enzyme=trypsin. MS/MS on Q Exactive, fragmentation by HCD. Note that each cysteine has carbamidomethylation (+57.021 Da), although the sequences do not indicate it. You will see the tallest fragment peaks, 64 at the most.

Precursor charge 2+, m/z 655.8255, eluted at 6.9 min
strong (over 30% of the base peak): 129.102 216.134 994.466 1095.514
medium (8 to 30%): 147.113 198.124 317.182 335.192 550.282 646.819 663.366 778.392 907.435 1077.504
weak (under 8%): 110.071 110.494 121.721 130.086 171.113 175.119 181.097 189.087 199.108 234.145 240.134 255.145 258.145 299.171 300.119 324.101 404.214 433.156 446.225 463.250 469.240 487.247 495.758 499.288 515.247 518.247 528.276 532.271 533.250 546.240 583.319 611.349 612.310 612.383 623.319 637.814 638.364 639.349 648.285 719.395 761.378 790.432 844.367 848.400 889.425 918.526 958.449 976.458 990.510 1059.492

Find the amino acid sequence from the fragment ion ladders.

Precursor neutral mass is 1309.636 Da (m/z 655.8255, charge state 2+).

The y ladder begins at 19.018 (water plus a proton) and is read from the C-terminus:
y1 147.113: +128.095 = K
y2 234.145: +87.032 = S
y3 335.192: +101.047 = T
y4 463.250: +128.058 = Q
y5 550.282: +87.032 = S
y6 663.366: +113.084 = L/I
y7 778.392: +115.026 = D
y8 907.435: +129.043 = E
y9 994.466: +87.031 = S
y10 1095.514: +101.048 = T
Final y -> MH+: 215.13 = tentatively K + S, order unknown

The b series goes from the N-terminus, and its starting value is a proton (1.007):
b2 216.134: +215.127 = tentatively K + S, order unknown
b3 317.182: +101.048 = T
b4 404.214: +87.032 = S
b6 648.285: +244.071 = tentatively D + E, or M(+15.99) + P, order unknown
b8 848.400: +200.115 = tentatively L/I + S, or T + V, order unknown
b9 976.458: +128.058 = Q
b10 1077.504: +101.046 = T
Last b ion to whole peptide (MH+, less water): 215.13 = tentatively K + S, order unknown

Putting the steps together: <215.127>TSEDLSQTSK. This is not a full sequence. L stands for leucine or isoleucine, which have the same mass.

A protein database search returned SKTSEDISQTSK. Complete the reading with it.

- SK: calculated 215.127, observed 215.127
Its calculated mass is 1309.636 Da, and the precursor gives 1309.636.

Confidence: 99%
What each peak is: 147.113 y1; 234.145 y2; 335.192 y3; 463.250 y4; 550.282 y5; 663.366 y6; 778.392 y7; 907.435 y8; 994.466 y9; 1095.514 y10; 612.310 y11 2+; 216.134 b2; 317.182 b3; 404.214 b4; 648.285 b6; 848.400 b8; 976.458 b9; 1077.504 b10; 129.102 y1-H2O; 130.086 y1-NH3; 446.225 y4-NH3; 532.271 y5-H2O; 889.425 y8-H2O; 198.124 b2-H2O; 199.108 b2-NH3; 299.171 b3-H2O; 515.247 b5-H2O; 958.449 b9-H2O; 1059.492 b10-H2O; 646.819 precursor-H2O 2+; 189.087 internal-TS; 433.156 internal-TSED